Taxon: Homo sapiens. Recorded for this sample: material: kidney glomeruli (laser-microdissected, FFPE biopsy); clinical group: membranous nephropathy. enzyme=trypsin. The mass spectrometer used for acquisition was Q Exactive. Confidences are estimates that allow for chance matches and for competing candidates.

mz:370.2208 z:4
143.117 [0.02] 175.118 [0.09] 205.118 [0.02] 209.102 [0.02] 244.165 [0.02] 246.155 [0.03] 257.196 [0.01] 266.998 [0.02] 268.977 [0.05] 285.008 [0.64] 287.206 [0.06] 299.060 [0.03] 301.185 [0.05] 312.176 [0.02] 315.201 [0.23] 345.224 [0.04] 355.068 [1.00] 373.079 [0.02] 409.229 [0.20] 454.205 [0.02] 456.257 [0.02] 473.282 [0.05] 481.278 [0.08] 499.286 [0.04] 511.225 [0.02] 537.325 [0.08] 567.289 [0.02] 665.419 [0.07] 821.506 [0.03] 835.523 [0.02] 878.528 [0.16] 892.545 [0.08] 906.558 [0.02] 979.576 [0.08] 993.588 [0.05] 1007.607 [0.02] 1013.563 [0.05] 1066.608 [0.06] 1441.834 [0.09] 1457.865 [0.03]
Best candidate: [+28.0313]-KSAPSTGGVKKPHR
Probability correct: 65%
Could also be: K[+28.0313]SAPSTGGVKKPHR 25%
The peaks do not settle the modification site.
Protein: Histone H3.3 (H3-3A, P84243); Position in protein: 28-41; Species: Homo sapiens; Measured neutral mass: 1476.854 Da
Fragment matches for the first candidate:
143.117 [0.02][n/a] 175.118 [0.09][y1] 205.118 [0.02][y3^2+] 209.102 [0.02][n/a] 244.165 [0.02][b2] 246.155 [0.03][n/a] 257.196 [0.01][n/a] 266.998 [0.02][n/a] 268.977 [0.05][n/a] 285.008 [0.64][n/a] 287.206 [0.06][a3] 299.060 [0.03][n/a] 301.185 [0.05][n/a] 312.176 [0.02][y2] 315.201 [0.23][b3] 345.224 [0.04][n/a] 355.068 [1.00][n/a] 373.079 [0.02][n/a] 409.229 [0.20][y3] 454.205 [0.02][n/a] 456.257 [0.02][n/a] 473.282 [0.05][n/a] 481.278 [0.08][b5-H2O] 499.286 [0.04][b5] 511.225 [0.02][n/a] 537.325 [0.08][y4] 567.289 [0.02][n/a] 665.419 [0.07][y5] 821.506 [0.03][y7] 835.523 [0.02][n/a] 878.528 [0.16][y8] 892.545 [0.08][n/a] 906.558 [0.02][n/a] 979.576 [0.08][y9] 993.588 [0.05][n/a] 1007.607 [0.02][n/a] 1013.563 [0.05][n/a] 1066.608 [0.06][y10] 1441.834 [0.09][n/a] 1457.865 [0.03][n/a]